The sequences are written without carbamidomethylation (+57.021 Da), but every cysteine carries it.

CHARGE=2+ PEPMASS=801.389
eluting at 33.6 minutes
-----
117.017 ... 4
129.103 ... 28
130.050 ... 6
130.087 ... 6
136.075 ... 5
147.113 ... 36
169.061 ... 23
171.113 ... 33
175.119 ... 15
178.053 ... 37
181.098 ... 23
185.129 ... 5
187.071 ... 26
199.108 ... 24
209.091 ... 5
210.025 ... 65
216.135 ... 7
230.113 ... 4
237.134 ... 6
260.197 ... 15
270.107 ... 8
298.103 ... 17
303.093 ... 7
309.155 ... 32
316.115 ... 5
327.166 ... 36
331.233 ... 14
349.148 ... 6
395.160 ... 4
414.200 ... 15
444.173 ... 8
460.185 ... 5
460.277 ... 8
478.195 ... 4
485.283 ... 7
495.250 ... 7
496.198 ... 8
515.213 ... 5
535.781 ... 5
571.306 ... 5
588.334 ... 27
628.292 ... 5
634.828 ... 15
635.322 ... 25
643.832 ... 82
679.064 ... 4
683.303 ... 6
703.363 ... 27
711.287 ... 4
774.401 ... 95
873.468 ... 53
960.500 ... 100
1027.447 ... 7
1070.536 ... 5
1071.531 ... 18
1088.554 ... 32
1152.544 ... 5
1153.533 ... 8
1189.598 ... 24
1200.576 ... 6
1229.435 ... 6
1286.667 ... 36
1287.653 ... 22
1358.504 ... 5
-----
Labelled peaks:
m/z 147.113: y1+
m/z 260.197: y2+
m/z 331.233: y3+
m/z 460.277: y4+
m/z 588.334: y5+
m/z 703.363: y6+
m/z 774.401: y7+
m/z 873.468: y8+
m/z 960.500: y9+
m/z 1088.554: y10+
m/z 1189.598: y11+
m/z 1286.667: y12+
m/z 643.832: y12++
m/z 187.071: b2+
m/z 316.115: b3+
m/z 129.103: y1-H2O+
m/z 130.087: y1-NH3+
m/z 571.306: y5-NH3+
m/z 1070.536: y10-H2O+
m/z 1071.531: y10-NH3+
m/z 535.781: y10-H2O++
m/z 634.828: y12-H2O++
m/z 635.322: y12-NH3++
m/z 169.061: b2-H2O+
m/z 298.103: b3-H2O+
m/z 395.160: b4-H2O+
m/z 496.198: b5-H2O+
m/z 711.287: b7-H2O+
m/z 171.113: internal VA
m/z 181.098: internal PT-H2O
m/z 185.129: internal AI
m/z 199.108: internal PT
m/z 230.113: internal TQ
m/z 309.155: internal PTQ-H2O
m/z 327.166: internal PTQ
m/z 414.200: internal PTQS
m/z 444.173: internal ADQE
Sequence: EGEPTQSVADQEAIK, almost certain, 99%
Elemental formula: C66H108N18O28 | Share of listed intensity explained: 77% | Bond coverage: 13 of 14 | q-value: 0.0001 | Neutral mass: 1600.763 Da

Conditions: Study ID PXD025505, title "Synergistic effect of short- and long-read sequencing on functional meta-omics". Recorded for this sample: organism: human gut metagenome; material: feces; clinical group: healthy; extract: protein fraction from sequential DNA/RNA/protein extraction, in-gel tryptic digest. The protein sample was treated with trypsin for digestion. Spectrometer: Q Exactive HF.